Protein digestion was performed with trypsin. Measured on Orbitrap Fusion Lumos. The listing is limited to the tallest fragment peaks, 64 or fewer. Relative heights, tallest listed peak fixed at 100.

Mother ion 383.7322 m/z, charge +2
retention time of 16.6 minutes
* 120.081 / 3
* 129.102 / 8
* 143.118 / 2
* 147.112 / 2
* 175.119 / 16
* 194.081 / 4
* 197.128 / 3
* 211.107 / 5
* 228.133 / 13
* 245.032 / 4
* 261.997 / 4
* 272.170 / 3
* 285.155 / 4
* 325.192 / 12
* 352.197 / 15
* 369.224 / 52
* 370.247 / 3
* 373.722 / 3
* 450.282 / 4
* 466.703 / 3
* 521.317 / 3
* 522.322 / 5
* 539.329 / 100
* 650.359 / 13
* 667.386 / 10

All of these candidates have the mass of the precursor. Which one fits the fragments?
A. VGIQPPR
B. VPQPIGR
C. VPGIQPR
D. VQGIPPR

The peptide is VQGIPPR (D).

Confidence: very strong, 99%
Assigned peaks:
ion	m/z
y5	539.33
y3	369.22
y1	175.12
y3-NH3	352.20
b2	228.13
y6-NH3	650.36
y6	667.39
b2-NH3	211.11
b3	285.16
y2	272.17